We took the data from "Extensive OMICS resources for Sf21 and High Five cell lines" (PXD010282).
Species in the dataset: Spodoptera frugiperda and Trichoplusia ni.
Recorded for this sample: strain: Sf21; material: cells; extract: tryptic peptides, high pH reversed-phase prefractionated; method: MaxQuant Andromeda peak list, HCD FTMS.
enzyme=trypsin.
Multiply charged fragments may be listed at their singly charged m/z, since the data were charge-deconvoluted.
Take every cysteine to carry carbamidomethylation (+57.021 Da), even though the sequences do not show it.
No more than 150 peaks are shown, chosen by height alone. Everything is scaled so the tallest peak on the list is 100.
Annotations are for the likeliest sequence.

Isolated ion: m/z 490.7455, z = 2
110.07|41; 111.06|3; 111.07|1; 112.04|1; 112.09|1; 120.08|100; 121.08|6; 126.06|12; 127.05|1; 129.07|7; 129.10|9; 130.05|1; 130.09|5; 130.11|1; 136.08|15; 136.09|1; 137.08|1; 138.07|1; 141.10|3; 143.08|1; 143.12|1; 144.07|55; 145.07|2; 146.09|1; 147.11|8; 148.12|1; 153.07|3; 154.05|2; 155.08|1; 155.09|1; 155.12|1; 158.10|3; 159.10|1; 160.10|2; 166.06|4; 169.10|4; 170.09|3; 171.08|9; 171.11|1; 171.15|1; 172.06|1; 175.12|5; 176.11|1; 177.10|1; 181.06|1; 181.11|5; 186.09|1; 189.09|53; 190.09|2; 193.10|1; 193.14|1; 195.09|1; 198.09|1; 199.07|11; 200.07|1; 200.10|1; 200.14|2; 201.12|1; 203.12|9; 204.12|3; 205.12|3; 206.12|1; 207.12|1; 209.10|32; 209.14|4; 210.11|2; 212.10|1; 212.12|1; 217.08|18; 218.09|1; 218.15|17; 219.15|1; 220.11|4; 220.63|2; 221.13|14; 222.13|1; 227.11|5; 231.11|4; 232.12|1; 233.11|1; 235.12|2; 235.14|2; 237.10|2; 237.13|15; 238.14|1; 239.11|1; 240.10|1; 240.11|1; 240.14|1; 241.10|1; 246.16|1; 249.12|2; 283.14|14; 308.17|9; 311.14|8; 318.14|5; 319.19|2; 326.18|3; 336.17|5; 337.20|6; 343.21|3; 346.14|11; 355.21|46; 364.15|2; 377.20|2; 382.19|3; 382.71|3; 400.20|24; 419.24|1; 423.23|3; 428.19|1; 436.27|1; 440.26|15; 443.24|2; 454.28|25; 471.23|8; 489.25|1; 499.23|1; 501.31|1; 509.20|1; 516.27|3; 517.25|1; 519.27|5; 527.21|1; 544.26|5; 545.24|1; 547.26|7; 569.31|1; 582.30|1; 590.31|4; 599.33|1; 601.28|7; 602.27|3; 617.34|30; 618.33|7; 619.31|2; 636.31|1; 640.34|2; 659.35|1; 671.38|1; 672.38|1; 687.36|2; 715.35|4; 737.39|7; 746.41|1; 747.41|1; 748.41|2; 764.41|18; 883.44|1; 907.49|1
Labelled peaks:
ion	m/z
y1	147.11
y2	218.15
y3	355.21
y4	454.28
y5	617.34
y6	764.41
y6 2+	382.71
b2	217.08
b3	364.15
b4	527.21
y1-H2O	129.10
y1-NH3	130.09
y2-H2O	200.14
y2-NH3	201.12
y3-H2O	337.20
y4-H2O	436.27
b2-H2O	199.07
b3-H2O	346.14
b4-H2O	509.20
a2	189.09
internal HA-CO	181.11
internal HA	209.10
internal TF-CO	221.13
internal TF-H2O	231.11
internal VH	237.13
internal TF	249.12
internal FY-CO	283.14
internal VHA	308.17
internal FY	311.14
internal YVH	400.20
internal YVHA	471.23
imm(H)	110.07
imm(F)	120.08
imm(Y)	136.08
imm(H) M+1	111.07
imm(F) M+1	121.08
y1-H2O M+1	130.11
imm(Y) M+1	137.08
y1 M+1	148.12
a2 M+1	190.09
b2-H2O M+1	200.07
internal HA M+1	210.11
b2 M+1	218.09
y2 M+1	219.15
internal TF-CO M+1	222.13
internal TF-H2O M+1	232.12
internal VH M+1	238.14
Rank 1: DTFYVHAK (prob. 99%)
Modifications: none | Formula: C46H65N11O13 | Calculated mass: 979.4763 Da | Precursor error: +0.1 ppm | Matched intensity: 66% | Bond coverage: 6 of 7 | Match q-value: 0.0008